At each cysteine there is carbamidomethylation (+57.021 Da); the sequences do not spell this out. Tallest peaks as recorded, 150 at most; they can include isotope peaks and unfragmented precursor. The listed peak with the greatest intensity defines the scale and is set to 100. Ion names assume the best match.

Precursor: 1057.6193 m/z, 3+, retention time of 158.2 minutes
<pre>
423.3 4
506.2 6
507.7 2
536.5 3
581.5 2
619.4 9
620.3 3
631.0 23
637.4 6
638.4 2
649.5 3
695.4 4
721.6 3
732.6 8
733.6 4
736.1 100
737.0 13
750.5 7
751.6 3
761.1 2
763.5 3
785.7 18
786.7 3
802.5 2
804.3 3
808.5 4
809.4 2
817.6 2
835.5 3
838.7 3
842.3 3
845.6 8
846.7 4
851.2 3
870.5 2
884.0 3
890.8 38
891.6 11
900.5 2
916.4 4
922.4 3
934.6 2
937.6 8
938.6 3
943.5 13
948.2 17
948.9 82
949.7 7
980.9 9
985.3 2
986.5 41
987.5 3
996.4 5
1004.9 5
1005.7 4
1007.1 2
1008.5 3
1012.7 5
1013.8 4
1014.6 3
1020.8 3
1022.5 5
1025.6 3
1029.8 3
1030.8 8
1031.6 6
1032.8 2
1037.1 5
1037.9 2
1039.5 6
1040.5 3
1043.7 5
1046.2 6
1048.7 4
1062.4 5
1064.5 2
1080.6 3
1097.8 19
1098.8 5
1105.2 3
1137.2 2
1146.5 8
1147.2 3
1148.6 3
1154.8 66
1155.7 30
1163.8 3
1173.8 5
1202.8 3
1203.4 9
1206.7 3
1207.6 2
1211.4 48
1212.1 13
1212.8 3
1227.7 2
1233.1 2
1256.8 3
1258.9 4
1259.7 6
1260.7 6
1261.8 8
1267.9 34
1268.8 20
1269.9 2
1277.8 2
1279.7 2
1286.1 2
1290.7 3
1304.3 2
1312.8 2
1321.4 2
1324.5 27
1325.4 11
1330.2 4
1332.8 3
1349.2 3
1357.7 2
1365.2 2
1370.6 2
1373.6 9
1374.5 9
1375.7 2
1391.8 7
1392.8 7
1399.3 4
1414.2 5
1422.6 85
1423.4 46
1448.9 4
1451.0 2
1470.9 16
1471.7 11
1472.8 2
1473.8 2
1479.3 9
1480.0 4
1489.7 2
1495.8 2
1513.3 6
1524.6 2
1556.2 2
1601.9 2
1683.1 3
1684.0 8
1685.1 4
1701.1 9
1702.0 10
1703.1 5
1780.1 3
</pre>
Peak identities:
ion	m/z
y6	695.4
y7	808.5
y8	937.6
y10	1163.8
y11	1260.7
y11 2+	631.0
y13	1470.9
y14 2+	785.7
y16 2+	890.8
y17 2+	948.2
y20 2+	1097.8
y21 2+	1154.8
y22 2+	1211.4
y23 2+	1267.9
y24 2+	1324.5
y26 2+	1422.6
y26 3+	948.9
y27 2+	1479.3
y27 3+	986.5
b6	637.4
b7	750.5
b10	1048.7
b13	1391.8
b15	1601.9
b16	1701.1
b6-H2O	619.4
b14-H2O 2+ or y13 2+	736.1
y12 or y25 2+	1373.6
b7 isotope	751.6
y7 isotope	809.4
y8 isotope	938.6
b13 isotope	1392.8
y13 isotope	1471.7
b16 isotope	1702.0
Peptide candidates:
1. ITLPVLLLNANNDPLVPLPLLEIGKEYAK | 0.99
PTMs: none | Calculated monoisotopic mass: 3169.8366 Da | Intensity explained: 57% | Bonds covered: 17 of 28 | Measured neutral mass: 3169.836 Da | Stretches of unproven order: I1-T2, P4-V5, P14-L15, P17-L18, G24-K29

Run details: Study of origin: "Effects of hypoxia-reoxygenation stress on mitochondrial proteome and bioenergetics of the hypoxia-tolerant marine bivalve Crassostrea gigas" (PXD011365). The sample analysed here came from Magallana gigas. Recorded for this sample: material: gill mitochondria; extract: phosphoprotein-enriched mitochondrial proteins. Digestion of the proteins employed trypsin. Fragmentation was done with CID. Fragments were measured at unit resolution, so match them within 0.5 m/z.